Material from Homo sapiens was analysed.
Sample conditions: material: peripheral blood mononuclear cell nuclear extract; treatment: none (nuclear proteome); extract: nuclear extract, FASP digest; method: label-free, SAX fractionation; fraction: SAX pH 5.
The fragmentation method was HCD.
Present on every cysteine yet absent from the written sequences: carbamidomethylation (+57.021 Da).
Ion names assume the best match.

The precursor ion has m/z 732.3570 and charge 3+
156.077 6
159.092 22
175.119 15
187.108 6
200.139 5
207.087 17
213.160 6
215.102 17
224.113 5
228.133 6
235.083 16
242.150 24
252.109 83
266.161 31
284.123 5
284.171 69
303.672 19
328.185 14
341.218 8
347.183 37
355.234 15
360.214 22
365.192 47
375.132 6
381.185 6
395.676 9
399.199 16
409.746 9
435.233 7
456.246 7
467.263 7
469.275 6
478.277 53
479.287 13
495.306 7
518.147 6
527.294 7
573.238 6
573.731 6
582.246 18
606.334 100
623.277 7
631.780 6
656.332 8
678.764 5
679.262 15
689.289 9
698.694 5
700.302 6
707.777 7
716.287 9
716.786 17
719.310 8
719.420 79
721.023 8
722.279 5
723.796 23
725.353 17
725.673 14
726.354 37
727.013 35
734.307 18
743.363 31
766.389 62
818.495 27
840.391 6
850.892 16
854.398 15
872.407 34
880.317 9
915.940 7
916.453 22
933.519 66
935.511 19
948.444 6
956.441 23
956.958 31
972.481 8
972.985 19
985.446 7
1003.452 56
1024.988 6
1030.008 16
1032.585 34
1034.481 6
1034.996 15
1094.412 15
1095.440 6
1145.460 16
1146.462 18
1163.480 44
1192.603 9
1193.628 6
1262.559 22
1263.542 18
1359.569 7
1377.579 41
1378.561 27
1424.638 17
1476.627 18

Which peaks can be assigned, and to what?
284.171 [y_2], 399.199 [y_3], 527.294 [y_4], 656.332 [y_5], 743.363 [y_6], 872.407 [y_7], 1003.452 [y_8], 1163.480 [y_9], 582.246 [y_9²⁺], 1262.559 [y_10], 631.780 [y_10²⁺], 1377.579 [y_11], 689.289 [y_11²⁺], 1476.627 [y_12], 915.940 [y_15²⁺], 972.481 [y_16²⁺], 252.109 [b_2], 365.192 [b_3], 478.277 [b_4], 606.334 [b_5], 303.672 [b_5²⁺], 719.420 [b_6], 360.214 [b_6²⁺], 818.495 [b_7], 409.746 [b_7²⁺], 933.519 [b_8], 467.263 [b_8²⁺], 1032.585 [b_9], 1192.603 [b_10], 956.441 [b_16²⁺], 1024.988 [b_17²⁺], 266.161 [y_2-H2O], 381.185 [y_3-H2O], 725.353 [y_6-H2O], 854.398 [y_7-H2O], 985.446 [y_8-H2O], 1145.460 [y_9-H2O], 1146.462 [y_9-NH3], 573.238 [y_9-H2O²⁺], 573.731 [y_9-NH3²⁺], 1359.569 [y_11-H2O], 850.892 [y_14-NH3²⁺], 235.083 [b_2-NH3], 347.183 [b_3-H2O], 224.113 [a_2], 726.354 [prec-H2O³⁺], 187.108 [VD-CO internal], 200.139 [NI-CO internal], 213.160 [IV internal], 215.102 [VD internal], 228.133 [NI internal], 242.150 [LQ internal], 328.185 [IVD internal], 341.218 [NIL internal], 355.234 [ILQ internal], 375.132 [DVC internal], 456.246 [QIVD internal], 469.275 [NILQ internal], 972.985 [y_16²⁺+i]

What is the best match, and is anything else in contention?
HNILQIVDVCMESEKDHK
P(correct): 0.99

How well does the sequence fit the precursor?
The m/z should be 732.3576 in theory, so the error is -0.9 ppm.

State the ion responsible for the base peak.
m/z 606.334 is b_5: the first 5 residues (HNILQ), charge 1+.

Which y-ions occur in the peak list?
y2, y3, y4, y5, y6, y7, y8, y9, y10, y11, y12, y15 and y16.